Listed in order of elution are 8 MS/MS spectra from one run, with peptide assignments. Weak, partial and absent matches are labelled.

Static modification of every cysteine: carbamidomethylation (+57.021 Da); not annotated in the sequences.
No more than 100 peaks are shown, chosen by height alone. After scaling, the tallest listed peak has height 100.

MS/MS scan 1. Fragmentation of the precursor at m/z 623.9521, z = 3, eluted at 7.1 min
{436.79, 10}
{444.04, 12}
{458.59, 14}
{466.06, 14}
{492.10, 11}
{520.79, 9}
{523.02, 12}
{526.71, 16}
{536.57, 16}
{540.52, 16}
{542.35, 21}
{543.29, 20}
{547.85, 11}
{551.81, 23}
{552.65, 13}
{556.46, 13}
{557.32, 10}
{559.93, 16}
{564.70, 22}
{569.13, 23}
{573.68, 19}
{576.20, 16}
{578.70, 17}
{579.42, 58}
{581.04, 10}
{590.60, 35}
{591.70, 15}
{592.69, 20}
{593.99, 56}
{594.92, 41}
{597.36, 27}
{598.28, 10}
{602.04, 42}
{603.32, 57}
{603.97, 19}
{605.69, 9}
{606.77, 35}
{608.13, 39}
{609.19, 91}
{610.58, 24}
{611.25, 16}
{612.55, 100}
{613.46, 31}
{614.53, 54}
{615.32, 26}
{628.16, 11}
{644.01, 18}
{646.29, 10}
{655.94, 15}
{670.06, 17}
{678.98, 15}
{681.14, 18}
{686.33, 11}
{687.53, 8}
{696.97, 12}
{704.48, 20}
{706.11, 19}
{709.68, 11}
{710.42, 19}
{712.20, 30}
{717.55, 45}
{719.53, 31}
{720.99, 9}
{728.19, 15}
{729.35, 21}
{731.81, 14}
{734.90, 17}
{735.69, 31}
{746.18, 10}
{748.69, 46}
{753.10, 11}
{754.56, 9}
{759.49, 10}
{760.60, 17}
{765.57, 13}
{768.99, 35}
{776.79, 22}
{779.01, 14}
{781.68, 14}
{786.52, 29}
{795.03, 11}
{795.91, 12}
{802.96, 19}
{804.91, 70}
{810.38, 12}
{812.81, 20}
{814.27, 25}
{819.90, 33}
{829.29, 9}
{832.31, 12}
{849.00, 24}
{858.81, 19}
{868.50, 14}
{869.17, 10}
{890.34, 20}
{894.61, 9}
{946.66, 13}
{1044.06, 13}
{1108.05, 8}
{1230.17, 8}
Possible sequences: no reliable match

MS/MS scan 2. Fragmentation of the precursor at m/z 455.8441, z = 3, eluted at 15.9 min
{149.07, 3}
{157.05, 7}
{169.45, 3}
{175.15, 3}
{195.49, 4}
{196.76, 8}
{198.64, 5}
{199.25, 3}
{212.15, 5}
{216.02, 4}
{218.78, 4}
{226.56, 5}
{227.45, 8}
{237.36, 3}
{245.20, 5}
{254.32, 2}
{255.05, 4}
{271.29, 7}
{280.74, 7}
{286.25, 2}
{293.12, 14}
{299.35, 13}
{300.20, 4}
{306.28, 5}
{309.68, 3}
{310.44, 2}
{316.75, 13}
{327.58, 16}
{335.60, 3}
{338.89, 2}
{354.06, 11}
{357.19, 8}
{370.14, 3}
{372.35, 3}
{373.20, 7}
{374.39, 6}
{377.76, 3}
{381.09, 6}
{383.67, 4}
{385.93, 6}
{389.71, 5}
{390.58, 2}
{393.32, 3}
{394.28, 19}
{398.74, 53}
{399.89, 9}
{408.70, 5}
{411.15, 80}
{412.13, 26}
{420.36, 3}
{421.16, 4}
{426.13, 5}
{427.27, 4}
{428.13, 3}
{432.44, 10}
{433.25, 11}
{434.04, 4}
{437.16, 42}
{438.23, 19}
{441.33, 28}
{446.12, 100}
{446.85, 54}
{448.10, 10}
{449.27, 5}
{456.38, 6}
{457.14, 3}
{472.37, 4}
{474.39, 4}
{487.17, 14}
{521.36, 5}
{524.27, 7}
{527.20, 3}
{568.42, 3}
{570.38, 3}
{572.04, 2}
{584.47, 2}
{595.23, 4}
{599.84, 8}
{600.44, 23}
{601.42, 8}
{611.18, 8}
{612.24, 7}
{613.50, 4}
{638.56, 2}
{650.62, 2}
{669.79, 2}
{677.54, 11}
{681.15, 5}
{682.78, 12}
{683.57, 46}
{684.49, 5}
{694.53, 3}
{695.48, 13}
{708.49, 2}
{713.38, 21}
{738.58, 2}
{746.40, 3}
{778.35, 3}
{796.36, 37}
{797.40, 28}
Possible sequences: none found

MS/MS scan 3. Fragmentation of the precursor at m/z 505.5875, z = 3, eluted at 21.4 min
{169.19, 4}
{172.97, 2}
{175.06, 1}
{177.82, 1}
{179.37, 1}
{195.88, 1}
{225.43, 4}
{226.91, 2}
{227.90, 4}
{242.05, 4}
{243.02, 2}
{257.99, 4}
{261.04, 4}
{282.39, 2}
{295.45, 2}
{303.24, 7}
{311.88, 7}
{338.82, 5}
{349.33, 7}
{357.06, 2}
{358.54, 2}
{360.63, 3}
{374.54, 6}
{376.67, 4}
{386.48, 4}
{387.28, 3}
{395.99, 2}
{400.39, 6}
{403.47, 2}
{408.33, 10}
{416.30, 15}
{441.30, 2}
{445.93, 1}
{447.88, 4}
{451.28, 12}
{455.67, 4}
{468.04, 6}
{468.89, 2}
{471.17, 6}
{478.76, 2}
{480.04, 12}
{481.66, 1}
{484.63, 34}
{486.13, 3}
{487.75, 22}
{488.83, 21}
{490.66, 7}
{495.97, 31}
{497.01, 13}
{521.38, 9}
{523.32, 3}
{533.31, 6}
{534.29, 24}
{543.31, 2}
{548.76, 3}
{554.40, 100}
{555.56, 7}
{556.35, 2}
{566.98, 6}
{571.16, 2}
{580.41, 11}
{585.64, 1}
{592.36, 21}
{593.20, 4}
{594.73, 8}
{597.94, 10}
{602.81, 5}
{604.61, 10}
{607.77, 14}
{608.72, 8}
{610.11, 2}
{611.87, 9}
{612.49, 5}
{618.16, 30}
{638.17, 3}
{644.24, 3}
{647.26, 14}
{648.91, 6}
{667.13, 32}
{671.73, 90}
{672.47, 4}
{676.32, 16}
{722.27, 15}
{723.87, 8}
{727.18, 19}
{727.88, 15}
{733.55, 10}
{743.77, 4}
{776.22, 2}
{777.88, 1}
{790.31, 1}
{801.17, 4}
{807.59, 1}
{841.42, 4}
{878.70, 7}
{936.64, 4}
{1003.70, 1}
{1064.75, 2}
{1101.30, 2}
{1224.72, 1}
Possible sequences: no reliable match

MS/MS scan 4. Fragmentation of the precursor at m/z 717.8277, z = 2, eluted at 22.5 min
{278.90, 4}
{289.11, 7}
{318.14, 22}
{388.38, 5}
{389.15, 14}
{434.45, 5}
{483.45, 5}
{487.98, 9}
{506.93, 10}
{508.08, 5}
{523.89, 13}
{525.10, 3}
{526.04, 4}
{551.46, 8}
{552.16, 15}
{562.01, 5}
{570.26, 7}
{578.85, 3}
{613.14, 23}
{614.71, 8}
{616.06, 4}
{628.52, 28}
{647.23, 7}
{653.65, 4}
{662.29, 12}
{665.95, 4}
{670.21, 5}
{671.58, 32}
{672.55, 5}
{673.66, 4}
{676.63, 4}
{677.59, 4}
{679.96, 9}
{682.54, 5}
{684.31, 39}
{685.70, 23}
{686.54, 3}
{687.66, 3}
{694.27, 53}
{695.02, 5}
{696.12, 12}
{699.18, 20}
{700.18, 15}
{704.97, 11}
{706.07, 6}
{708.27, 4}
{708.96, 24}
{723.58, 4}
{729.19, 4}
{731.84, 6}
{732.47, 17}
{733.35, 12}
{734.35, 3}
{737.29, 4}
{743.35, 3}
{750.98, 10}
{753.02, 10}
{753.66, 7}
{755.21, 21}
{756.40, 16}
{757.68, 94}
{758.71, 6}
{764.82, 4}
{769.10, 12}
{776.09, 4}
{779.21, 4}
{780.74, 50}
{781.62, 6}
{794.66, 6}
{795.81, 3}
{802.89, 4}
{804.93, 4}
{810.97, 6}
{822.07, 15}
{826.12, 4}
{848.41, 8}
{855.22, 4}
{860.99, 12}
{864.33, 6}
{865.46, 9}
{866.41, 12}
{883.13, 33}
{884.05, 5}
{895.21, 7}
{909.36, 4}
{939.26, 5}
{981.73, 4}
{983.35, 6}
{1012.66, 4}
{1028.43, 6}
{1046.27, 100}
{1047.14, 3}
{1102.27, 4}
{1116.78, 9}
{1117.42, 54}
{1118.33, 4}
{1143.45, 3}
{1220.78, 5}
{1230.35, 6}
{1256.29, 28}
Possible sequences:
  ESTAYM[Oxidation]ITDM[Oxidation]LK, probability 25%
  none of these, probability 75%
What each peak is: b3 318.14, b4 or y3-H2O 389.15, y8^2 523.89, b5 552.16, b6 699.18, precursor-H2O^2 708.96, y7-NH3 866.41, y7 883.13, y7 13C 884.05, b8-H2O 895.21, y8 1046.27, y8 13C 1047.14, y9 1117.42, y9 13C 1118.33

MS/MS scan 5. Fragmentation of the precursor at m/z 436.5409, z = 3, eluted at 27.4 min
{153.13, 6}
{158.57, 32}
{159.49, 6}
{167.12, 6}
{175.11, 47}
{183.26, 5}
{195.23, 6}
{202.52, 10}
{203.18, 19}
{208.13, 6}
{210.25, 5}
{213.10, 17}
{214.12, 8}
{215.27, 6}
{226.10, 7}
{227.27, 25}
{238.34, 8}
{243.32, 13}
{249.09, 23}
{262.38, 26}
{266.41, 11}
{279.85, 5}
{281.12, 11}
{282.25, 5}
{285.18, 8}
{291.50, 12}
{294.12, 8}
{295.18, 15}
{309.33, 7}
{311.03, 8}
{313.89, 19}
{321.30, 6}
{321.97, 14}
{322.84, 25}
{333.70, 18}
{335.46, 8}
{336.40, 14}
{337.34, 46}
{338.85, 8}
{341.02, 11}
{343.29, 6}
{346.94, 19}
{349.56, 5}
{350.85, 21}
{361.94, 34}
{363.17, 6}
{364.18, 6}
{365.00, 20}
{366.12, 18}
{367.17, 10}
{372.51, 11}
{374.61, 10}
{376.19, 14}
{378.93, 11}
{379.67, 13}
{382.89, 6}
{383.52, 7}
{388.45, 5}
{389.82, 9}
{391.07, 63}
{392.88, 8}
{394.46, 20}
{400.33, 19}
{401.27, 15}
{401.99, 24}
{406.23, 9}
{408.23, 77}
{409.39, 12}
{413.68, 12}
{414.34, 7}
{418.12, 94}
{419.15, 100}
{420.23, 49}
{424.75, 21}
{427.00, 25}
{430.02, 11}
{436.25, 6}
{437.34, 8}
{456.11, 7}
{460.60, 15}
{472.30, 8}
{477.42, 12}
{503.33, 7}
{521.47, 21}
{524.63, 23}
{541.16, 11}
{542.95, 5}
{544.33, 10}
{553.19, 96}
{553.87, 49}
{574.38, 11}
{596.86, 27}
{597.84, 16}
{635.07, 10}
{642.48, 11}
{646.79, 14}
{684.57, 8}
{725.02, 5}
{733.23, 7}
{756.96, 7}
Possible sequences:
  SDWMDIEKQR, probability 70%
  none of these, probability 30%
What each peak is: y1 175.11, b2 203.18, y2-H2O 285.18, y5^2 337.34, b6^2 374.61, y8^2 553.19, b5 635.07

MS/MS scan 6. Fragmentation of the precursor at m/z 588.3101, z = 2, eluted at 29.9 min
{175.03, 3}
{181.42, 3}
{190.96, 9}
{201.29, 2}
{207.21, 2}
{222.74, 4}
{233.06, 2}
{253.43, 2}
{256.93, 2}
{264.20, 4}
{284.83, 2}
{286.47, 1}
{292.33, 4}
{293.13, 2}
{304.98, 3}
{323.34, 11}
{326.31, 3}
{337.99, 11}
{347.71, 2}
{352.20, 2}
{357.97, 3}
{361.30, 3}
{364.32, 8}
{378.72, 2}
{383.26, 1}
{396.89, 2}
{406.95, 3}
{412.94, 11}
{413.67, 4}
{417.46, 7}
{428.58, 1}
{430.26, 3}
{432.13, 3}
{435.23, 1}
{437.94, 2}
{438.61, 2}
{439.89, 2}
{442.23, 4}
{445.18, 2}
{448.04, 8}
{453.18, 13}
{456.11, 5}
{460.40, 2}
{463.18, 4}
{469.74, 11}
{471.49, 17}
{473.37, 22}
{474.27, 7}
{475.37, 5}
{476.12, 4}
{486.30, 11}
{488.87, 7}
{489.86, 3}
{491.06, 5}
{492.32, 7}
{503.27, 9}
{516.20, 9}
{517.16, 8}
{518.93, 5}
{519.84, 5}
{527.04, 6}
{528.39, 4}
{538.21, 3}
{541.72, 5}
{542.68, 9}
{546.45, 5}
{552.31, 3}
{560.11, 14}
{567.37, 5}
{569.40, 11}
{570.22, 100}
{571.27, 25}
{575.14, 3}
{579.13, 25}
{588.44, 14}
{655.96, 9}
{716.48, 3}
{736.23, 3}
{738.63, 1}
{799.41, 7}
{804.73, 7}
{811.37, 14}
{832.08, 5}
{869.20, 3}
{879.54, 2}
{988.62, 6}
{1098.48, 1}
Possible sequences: none found

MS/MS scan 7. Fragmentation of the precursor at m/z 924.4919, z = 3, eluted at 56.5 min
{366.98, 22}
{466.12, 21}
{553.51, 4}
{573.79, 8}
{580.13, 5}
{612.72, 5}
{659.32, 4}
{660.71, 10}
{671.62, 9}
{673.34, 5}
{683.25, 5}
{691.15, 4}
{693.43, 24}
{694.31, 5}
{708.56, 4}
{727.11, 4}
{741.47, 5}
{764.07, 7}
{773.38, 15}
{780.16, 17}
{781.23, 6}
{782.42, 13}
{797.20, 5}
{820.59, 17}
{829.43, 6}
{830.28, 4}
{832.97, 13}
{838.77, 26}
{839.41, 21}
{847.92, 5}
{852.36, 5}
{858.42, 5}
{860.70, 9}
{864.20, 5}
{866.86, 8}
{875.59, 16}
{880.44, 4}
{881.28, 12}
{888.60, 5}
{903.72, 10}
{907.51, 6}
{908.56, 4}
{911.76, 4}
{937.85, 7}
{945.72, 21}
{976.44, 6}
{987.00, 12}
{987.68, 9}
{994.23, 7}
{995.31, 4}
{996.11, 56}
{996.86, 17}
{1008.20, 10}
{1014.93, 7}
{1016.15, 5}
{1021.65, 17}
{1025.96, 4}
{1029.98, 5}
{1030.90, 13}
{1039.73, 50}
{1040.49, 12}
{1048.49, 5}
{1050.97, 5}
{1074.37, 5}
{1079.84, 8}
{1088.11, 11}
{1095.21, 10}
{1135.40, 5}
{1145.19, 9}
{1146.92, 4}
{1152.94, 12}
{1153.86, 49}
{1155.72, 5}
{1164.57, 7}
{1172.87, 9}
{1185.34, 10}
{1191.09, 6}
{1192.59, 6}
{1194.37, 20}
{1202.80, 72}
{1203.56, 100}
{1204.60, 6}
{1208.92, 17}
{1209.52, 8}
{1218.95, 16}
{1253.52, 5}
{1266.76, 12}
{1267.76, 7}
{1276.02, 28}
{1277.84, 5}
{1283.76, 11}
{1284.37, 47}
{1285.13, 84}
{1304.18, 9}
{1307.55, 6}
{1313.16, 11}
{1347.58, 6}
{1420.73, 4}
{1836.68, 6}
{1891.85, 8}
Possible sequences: unknown

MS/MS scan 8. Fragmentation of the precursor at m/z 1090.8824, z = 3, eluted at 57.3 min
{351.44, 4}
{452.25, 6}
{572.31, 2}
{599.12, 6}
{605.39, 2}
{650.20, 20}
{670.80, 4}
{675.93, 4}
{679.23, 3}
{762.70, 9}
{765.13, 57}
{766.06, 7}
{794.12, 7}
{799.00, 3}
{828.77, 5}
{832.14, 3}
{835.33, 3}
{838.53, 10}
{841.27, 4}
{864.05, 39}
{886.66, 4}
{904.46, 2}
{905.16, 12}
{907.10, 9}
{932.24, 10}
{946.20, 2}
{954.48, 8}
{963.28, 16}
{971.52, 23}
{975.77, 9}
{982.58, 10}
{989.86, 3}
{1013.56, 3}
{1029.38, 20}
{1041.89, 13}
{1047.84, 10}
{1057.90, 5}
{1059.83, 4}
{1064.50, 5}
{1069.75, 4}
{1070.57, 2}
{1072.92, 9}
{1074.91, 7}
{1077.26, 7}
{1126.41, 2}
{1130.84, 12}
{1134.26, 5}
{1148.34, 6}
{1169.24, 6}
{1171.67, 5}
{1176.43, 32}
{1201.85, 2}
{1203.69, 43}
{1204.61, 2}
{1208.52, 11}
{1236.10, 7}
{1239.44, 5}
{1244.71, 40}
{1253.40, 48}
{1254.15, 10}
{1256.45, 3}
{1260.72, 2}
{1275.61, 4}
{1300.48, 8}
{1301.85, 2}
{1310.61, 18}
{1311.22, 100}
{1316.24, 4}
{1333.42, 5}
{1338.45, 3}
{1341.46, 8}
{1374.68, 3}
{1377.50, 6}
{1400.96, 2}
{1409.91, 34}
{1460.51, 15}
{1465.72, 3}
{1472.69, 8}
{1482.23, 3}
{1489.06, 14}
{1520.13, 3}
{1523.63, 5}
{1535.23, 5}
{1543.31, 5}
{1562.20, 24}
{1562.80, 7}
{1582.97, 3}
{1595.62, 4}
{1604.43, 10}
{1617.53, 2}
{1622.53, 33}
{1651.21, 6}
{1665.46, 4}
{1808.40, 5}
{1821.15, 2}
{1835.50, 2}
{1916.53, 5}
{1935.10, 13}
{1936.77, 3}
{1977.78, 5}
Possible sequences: unassigned

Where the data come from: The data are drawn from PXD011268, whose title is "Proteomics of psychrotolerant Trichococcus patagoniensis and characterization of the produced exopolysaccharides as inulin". The sample was prepared from Trichococcus patagoniensis. The study examines cold adaptation in the psychrotolerant bacterium Trichococcus patagoniensis, which grows best at 30 °C but can grow below 0 °C and produces exopolysaccharide in the cold. Proteomes of cells grown at 0 °C and 30 °C were compared in quadruplicate cultures. Each sample was split into 4 gel slices, and the exopolysaccharide was characterised. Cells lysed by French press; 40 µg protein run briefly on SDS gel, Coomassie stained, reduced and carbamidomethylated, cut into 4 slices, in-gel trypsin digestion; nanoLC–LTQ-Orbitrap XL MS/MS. Sample conditions: strain: DSM 18806T; material: cells; treatment: growth at 30 °C; extract: French press lysate, in-gel tryptic digest; fraction: gel slice a. Proteins were digested with trypsin. The spectra were recorded with CID fragmentation. Expect fragment mass errors of up to 0.5 m/z.